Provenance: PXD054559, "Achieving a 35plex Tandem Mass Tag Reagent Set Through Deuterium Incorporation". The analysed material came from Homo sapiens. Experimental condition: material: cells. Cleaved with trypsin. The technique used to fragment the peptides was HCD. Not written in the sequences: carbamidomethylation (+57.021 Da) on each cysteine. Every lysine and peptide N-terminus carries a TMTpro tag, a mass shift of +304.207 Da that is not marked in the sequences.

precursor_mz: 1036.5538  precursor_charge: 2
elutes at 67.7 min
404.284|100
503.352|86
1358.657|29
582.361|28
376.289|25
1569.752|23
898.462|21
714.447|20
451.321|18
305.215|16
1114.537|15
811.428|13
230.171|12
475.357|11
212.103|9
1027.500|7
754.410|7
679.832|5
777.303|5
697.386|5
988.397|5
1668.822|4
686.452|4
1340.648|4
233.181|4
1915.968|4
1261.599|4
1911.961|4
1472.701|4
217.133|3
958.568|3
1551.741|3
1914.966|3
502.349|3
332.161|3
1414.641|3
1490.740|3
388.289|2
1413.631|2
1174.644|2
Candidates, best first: {"VVPNPFSESGGDMK": 0.99}
Molecular formula: C79[13C]14H148N18[15N]4O28S
Monoisotopic mass: 2071.0905 Da
Explained intensity: 91%
Cleavages seen: 13 of 13
Species: Homo sapiens
Precursor neutral mass: 2071.093 Da
Order taken from the database: none
Labelled peaks:
212.103,int(PN)
305.215,tag ion
332.161,int(PFS)
376.289,a1
404.284,b1
451.321,y1
475.357,a2
503.352,b2
582.361,y2
679.832,y10 2+
686.452,a4
697.386,y3
714.447,b4
754.410,y4
811.428,y5
898.462,y6
958.568,b6
1027.500,y7
1114.537,y8
1174.644,b8
1261.599,y9
1340.648,y10-H2O
1358.657,y10
1472.701,y11
1490.740,b12
1551.741,y12-H2O
1569.752,y12
1668.822,y13